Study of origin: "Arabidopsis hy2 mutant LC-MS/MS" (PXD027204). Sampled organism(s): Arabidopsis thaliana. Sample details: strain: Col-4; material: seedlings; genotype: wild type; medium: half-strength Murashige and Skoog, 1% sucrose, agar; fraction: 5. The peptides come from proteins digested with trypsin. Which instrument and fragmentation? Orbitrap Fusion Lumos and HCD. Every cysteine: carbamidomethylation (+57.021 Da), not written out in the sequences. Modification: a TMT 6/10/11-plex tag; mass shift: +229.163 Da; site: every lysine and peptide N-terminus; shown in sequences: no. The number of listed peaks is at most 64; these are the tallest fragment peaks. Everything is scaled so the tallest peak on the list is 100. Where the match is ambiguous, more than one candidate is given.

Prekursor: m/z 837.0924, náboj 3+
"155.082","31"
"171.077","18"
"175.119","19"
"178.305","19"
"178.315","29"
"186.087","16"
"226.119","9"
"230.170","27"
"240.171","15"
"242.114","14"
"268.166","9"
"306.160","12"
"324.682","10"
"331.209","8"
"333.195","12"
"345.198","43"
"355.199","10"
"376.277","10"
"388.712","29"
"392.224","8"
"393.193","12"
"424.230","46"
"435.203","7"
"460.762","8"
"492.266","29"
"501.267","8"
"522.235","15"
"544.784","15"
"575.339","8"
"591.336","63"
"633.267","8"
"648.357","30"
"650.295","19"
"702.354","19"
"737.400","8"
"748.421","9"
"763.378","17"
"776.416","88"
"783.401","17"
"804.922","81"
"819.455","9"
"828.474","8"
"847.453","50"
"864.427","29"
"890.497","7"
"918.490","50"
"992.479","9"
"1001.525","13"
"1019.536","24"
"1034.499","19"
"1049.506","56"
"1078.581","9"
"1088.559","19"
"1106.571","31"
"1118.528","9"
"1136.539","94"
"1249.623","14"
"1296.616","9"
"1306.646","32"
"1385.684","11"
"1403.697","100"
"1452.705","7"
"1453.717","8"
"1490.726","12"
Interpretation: N[Deamidated]FVGQAATSPGISGQTIQESMR
Posterior probability: 99%
Modifications: deamidation on N1; Chemical formula: C103[13C]4H174N29[15N]O37S; Calculated mass: 2508.2481 Da; Cleavages seen: 21 of 21; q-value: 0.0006; Stretches of unproven order: none
Peak annotations:
1403.697,y13
1136.539,y10
776.416,b5
591.336,b3
1049.506,y9
847.453,b6
918.490,b7
345.198,b1
1306.646,y12
1106.571,b9
155.082,internal PG
648.357,b4
492.266,b2
864.427,y7
230.170,cleaved tag
1019.536,b8
650.295,y5
1088.559,b9-H2O
175.119,y1
702.354,y13++
763.378,y6
186.087,internal GQ
522.235,y4
242.114,internal SPG
1249.623,y11
1001.525,b8-H2O
393.193,y3
306.160,y2
1490.726,y14
1385.684,y13-H2O
355.199,internal SPGI
819.455,a6
748.421,a5
1078.581,a9
1118.528,y10-H2O
268.166,internal PGI
992.479,y8
633.267,y5-NH3
890.497,a7